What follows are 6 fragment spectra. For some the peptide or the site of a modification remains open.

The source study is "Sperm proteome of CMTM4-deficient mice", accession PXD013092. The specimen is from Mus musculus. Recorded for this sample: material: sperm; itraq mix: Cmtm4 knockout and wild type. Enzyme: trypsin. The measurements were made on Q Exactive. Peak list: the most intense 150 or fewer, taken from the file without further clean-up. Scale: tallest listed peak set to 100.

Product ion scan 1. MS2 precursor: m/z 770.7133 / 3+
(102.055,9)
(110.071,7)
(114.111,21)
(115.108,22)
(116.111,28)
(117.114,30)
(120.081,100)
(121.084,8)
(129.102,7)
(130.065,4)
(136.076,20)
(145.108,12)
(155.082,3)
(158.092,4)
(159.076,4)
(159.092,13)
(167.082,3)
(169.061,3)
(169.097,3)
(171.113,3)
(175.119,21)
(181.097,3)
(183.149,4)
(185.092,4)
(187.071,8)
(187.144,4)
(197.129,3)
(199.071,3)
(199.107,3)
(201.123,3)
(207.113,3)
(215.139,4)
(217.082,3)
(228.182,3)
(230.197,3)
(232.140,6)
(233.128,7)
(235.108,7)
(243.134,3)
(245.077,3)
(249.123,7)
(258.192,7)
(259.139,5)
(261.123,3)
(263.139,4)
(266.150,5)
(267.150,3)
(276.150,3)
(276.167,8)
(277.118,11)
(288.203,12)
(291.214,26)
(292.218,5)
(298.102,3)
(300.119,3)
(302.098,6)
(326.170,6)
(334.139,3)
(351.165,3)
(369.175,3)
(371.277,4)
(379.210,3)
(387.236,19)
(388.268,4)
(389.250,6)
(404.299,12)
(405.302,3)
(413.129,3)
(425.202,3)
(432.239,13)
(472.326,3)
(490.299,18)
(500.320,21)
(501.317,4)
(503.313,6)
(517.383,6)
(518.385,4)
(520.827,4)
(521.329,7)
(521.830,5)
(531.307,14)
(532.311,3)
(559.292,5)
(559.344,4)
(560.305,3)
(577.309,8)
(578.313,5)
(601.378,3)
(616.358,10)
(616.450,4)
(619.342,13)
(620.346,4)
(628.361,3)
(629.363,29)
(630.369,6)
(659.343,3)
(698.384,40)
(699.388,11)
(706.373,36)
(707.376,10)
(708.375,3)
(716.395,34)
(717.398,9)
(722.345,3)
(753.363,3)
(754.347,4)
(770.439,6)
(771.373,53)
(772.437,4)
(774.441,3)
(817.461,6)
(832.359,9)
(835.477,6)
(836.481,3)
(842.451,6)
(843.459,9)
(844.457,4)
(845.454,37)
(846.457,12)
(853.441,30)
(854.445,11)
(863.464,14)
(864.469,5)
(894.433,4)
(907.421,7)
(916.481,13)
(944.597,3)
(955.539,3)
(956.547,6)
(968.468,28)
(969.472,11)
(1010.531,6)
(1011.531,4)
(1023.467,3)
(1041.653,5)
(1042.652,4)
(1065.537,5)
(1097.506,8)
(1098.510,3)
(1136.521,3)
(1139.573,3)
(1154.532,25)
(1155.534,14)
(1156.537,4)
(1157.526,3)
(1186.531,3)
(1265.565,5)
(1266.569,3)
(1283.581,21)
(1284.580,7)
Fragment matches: no ion series assigned
Candidate peptides: none found

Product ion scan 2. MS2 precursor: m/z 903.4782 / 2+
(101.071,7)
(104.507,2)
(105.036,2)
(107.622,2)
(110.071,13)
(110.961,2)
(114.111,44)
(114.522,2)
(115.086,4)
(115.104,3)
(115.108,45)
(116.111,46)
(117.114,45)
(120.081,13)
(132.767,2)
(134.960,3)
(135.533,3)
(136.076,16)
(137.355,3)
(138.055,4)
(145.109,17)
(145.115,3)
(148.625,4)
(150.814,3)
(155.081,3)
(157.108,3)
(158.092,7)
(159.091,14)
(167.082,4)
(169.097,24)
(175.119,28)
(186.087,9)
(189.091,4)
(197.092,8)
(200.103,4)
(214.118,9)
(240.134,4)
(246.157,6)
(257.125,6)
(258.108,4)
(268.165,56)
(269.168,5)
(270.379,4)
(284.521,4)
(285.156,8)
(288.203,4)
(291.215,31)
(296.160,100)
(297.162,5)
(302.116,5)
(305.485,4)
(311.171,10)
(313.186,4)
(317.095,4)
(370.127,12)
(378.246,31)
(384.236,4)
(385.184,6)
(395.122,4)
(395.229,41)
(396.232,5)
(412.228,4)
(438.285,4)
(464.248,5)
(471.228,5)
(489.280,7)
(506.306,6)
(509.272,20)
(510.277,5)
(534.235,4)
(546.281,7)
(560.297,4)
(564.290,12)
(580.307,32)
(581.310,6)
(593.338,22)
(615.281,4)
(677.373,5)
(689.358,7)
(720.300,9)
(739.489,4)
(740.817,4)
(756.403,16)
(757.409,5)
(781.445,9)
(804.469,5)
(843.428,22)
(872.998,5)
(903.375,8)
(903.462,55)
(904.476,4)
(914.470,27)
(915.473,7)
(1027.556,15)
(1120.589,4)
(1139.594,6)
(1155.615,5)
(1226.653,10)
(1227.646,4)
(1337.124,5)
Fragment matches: no ion series assigned
Candidate peptides: no confident match

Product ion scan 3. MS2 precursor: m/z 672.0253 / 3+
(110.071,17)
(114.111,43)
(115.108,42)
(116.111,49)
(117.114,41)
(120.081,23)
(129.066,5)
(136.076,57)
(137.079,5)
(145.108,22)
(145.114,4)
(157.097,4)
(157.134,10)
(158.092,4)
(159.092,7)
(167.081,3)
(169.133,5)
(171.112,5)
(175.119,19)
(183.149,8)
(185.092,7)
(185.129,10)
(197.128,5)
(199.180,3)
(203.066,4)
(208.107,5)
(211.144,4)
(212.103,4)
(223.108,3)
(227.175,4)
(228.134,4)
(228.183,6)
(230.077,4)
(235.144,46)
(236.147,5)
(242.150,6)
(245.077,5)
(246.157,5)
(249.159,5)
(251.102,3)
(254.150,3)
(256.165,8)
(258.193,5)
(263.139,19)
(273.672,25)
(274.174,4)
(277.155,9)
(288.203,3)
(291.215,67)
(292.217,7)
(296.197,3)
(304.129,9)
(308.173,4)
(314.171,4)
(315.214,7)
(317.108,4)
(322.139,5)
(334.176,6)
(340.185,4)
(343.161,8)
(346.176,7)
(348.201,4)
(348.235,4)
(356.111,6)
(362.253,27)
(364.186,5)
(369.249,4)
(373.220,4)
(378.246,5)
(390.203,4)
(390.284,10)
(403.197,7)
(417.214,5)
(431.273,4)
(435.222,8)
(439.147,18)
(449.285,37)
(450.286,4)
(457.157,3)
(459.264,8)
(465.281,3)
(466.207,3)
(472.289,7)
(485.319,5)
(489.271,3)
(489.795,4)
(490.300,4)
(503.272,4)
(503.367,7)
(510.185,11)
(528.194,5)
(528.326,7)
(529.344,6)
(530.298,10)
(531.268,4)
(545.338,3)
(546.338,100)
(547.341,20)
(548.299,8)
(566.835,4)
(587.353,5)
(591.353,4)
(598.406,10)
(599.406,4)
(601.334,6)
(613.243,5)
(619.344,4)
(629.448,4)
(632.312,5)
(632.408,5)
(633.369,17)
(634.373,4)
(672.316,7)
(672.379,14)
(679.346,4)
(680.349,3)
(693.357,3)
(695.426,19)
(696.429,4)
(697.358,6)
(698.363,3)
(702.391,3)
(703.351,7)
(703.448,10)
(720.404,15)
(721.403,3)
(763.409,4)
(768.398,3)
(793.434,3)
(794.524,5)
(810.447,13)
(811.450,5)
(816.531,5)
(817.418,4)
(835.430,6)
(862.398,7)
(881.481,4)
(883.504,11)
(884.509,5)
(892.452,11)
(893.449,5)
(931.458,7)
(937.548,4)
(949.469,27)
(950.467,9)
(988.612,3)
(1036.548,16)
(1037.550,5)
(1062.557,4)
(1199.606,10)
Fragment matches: no ion series assigned
Candidate peptides: no reliable match

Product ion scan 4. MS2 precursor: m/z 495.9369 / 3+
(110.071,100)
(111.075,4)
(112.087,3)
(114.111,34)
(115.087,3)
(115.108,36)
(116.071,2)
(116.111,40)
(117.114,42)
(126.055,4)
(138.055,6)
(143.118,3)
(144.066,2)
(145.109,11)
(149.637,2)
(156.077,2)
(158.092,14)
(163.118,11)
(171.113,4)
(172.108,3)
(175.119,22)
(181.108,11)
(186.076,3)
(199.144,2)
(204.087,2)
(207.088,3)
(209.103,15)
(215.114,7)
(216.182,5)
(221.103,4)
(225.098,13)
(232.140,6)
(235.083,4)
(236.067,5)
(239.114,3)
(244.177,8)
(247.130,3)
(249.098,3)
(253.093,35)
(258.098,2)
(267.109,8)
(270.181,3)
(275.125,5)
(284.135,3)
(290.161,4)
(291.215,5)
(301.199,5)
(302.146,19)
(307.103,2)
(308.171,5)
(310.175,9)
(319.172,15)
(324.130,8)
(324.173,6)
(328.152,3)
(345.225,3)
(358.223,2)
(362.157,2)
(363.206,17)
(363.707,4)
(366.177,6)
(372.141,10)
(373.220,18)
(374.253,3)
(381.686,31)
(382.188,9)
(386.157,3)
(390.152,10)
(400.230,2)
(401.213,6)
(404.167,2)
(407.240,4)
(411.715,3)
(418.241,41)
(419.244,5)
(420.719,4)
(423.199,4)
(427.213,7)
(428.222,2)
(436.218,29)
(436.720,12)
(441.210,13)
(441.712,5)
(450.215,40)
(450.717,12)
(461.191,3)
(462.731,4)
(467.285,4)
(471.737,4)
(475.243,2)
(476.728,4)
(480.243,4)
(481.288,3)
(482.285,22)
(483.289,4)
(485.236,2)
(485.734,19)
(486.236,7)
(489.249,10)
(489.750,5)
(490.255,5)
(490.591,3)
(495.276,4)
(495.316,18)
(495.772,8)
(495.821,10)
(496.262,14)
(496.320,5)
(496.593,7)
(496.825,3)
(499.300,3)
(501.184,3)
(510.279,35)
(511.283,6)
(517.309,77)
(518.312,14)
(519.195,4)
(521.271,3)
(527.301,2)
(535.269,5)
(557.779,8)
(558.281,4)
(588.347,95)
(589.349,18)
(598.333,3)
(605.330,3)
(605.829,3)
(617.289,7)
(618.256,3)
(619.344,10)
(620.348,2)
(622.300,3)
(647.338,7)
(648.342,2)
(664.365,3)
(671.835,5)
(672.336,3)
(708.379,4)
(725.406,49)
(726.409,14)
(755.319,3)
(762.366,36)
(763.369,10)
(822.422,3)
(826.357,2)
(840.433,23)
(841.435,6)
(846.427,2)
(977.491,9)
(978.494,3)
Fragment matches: no ion series assigned
Candidate peptides: no reliable match

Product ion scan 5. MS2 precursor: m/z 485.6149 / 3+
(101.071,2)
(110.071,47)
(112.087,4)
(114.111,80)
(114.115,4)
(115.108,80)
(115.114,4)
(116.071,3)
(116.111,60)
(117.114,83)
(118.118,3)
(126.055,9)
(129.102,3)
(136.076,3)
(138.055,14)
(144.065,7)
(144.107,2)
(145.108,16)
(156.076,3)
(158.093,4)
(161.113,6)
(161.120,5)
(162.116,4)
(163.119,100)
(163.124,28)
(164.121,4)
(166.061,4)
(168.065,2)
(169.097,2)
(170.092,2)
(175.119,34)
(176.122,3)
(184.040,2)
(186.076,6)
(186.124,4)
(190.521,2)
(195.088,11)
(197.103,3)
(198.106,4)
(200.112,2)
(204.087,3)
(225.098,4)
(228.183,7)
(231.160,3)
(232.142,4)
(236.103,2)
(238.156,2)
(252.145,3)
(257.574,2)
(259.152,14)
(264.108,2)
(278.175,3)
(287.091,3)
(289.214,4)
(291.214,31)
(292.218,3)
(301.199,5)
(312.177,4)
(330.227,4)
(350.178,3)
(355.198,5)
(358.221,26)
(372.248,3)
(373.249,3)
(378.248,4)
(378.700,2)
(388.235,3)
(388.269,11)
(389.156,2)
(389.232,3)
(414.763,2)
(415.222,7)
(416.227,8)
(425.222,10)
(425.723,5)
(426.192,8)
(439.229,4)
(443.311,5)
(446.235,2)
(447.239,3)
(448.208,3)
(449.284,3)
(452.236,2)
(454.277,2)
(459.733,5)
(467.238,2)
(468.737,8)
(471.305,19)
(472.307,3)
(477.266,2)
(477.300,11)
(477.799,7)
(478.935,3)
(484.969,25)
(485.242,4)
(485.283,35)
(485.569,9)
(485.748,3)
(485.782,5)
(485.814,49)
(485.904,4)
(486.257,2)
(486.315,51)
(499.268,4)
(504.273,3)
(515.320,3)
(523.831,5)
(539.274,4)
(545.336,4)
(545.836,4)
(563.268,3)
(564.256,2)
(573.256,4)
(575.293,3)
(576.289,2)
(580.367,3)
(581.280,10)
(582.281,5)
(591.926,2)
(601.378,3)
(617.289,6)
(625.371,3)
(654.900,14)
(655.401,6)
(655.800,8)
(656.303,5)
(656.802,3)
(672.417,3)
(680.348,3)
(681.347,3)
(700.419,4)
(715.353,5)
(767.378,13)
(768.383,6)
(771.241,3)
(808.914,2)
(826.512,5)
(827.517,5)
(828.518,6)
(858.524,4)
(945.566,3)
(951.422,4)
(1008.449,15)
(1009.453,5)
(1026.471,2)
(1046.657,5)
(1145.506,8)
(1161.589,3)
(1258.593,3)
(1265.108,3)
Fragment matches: no ion series assigned
Candidate peptides: none found

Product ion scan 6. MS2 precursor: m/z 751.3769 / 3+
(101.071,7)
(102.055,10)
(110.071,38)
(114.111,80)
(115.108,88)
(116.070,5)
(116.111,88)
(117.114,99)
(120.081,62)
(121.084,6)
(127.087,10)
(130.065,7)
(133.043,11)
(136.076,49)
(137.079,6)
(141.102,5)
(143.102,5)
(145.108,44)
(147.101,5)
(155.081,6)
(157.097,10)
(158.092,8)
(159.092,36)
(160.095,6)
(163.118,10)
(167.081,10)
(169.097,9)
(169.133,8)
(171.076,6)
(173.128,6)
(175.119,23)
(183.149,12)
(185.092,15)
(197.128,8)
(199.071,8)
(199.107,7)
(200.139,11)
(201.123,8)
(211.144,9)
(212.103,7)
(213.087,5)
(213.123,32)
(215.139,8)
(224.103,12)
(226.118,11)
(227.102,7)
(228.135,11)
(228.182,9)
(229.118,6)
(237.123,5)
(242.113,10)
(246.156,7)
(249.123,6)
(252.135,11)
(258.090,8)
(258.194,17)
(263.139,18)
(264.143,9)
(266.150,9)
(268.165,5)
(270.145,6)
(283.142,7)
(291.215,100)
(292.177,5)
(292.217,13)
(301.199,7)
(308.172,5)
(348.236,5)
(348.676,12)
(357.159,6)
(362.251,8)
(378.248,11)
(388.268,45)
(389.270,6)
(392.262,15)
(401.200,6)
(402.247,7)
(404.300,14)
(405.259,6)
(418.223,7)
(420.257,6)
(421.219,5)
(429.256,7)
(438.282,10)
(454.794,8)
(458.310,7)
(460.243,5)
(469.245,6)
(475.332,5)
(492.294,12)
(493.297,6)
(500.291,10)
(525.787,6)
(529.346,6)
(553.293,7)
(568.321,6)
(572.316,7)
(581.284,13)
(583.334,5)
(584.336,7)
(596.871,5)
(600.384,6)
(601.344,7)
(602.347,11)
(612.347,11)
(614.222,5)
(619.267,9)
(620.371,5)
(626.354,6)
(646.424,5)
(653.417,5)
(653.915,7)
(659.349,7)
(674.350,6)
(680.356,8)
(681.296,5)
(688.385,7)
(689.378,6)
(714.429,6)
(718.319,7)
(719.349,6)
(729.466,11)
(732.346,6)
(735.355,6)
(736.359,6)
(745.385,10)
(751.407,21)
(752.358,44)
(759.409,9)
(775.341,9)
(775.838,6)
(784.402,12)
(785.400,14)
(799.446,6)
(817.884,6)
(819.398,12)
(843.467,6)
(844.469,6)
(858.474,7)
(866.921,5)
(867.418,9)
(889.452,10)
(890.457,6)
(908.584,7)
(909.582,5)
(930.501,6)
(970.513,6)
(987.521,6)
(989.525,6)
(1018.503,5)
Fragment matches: no ion series assigned
Candidate peptides: no reliable match